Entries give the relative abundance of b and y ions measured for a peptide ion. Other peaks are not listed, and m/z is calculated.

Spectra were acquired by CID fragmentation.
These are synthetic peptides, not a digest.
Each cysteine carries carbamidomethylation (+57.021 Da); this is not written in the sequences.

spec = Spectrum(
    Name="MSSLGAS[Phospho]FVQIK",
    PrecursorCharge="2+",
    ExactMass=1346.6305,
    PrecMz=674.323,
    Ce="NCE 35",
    mz_values=np.array([219.08, 260.20, 306.11, 388.26, 401.20, 419.20, 465.23, 476.22, 487.32, 521.77, 547.25, 565.29, 608.80, 634.39, 801.39, 861.32, 872.43, 929.45, 960.39, 1042.53, 1088.45, 1129.57, 1201.53, 1216.60]),
    intensity_values=np.array([4, 13, 6, 31, 24, 8, 8, 5, 16, 14, 60, 88, 11, 20, 41, 2, 11, 100, 8, 14, 8, 9, 12, 3]),
    annotation=["b_2", "y_2", "b_3", "y_3", "y_6^2", "b_4", "y_8^2", "b_5", "y_4", "y_9^2", "b_6", "y_10^2", "y_11^2", "y_5", "y_6", "b_8", "y_7", "y_8", "b_9", "y_9", "b_10", "y_10", "b_11", "y_11"]
)

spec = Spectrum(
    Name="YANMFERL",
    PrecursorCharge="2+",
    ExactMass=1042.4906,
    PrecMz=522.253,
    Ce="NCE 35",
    mz_values=np.array([235.11, 288.20, 349.15, 405.20, 417.25, 440.72, 456.71, 480.19, 564.31, 627.26, 695.35, 756.30, 809.40, 880.43, 912.40]),
    intensity_values=np.array([34, 15, 29, 18, 31, 1, 37, 16, 86, 9, 32, 5, 100, 8, 7]),
    annotation=["b_2", "y_2", "b_3", "y_6^2", "y_3", "y_7^2", "b_7^2", "b_4", "y_4", "b_5", "y_5", "b_6", "y_6", "y_7", "b_7"]
)

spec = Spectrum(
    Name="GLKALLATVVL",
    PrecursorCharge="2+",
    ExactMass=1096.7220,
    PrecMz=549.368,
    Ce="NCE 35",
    mz_values=np.array([231.17, 299.21, 330.24, 384.75, 431.29, 434.29, 464.32, 483.33, 502.32, 520.86, 596.41, 615.41, 667.45, 768.50, 799.53, 867.57, 966.63]),
    intensity_values=np.array([21, 2, 3, 4, 15, 42, 2, 100, 12, 10, 17, 8, 28, 13, 4, 54, 11]),
    annotation=["y_2", "b_3", "y_3", "b_8^2", "y_4", "b_9^2", "y_9^2", "b_5", "y_5", "y_10^2", "b_6", "y_6", "b_7", "b_8", "y_8", "b_9", "b_10"]
)

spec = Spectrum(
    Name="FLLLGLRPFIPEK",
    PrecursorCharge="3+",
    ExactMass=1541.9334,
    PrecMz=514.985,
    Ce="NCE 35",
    mz_values=np.array([261.16, 365.71, 373.21, 374.24, 407.27, 443.76, 486.29, 487.33, 500.30, 529.33, 585.87, 641.90, 698.92, 730.41]),
    intensity_values=np.array([13, 1, 2, 7, 6, 6, 2, 9, 3, 26, 23, 100, 7, 4]),
    annotation=["b_2", "y_6^2", "y_3", "b_3", "b_7^2", "y_7^2", "y_4", "b_4", "y_8^2", "b_9^2", "b_10^2", "y_11^2", "b_12^2", "y_6"]
)